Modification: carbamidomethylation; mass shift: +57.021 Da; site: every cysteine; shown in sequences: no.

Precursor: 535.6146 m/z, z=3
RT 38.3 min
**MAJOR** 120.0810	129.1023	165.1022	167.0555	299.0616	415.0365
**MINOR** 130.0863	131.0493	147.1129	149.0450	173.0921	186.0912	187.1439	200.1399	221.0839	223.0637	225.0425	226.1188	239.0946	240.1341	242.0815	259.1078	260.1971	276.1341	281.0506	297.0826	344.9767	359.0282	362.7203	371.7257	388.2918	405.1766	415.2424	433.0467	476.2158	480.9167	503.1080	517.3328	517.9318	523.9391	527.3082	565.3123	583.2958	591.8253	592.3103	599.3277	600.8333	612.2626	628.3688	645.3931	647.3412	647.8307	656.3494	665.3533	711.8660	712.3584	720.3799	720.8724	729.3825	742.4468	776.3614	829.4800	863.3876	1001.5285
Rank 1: FQEAKGDSPQEKLK
Estimated confidence: very high, 99%
Could also be: n/a
Elemental formula: C70H113N19O24; Error: +0.9 ppm; Matched intensity: 46%; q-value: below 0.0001; Protein: Transcription factor A, mitochondrial (TFAM, Q00059); Observed mass: 1603.822 Da
Labelled peaks:
* 120.08 = Imm-F
* 129.10 = y(1)-H2O
* 130.09 = y(1)-NH3
* 147.11 = y(1)
* 200.14 = int(AK)
* 226.12 = int(PQ)
* 259.11 = b(2)-NH3
* 260.20 = y(2)
* 276.13 = b(2)
* 362.72 = y(6)-H2O^2
* 371.73 = y(6)^2
* 388.29 = y(3)
* 405.18 = b(3)
* 415.24 = y(7)^2
* 476.22 = b(4)
* 517.33 = y(4)
* 565.31 = y(10)^2
* 591.83 = y(11)-H2O^2
* 600.83 = y(11)^2
* 628.37 = y(5)-NH3
* 645.39 = y(5)
* 656.35 = y(12)-H2O^2
* 665.35 = y(12)^2
* 720.38 = y(13)-H2O^2
* 729.38 = y(13)^2
* 742.45 = y(6)
* 776.36 = b(7)
* 829.48 = y(7)
* 863.39 = b(8)
* 1001.53 = y(9)

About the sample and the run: The study's record names Homo sapiens and Mus musculus. Peptides were generated by digestion with trypsin. Instrument of acquisition: Q Exactive.